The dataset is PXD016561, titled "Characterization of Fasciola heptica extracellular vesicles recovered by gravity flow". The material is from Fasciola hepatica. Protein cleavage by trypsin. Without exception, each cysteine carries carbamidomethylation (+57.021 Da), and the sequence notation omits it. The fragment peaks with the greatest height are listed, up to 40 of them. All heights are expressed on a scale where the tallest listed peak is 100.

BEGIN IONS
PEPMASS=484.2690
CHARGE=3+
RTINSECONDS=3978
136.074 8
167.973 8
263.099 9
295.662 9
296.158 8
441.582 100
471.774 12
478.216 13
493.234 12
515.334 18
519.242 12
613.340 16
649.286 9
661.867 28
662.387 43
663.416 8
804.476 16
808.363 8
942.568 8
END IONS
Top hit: GAPGVQHAAFLLNR, strong
PTMs: none
Elemental formula: C65H103N21O17
Precursor error: +0.8 ppm
Cleavages seen: 5 of 13
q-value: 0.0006
Protein's organism: Fasciola hepatica
Measured neutral mass: 1449.785 Da
Residues the ladder does not order: G1-A2, G4-H7, L11-R14
Assigned peaks: y12^3+ at 441.582 | b6-17 at 493.234 | y4 at 515.334 | y11^2+ at 613.340 | y12^2+ at 661.867 | y5 at 662.387 | y7 at 804.476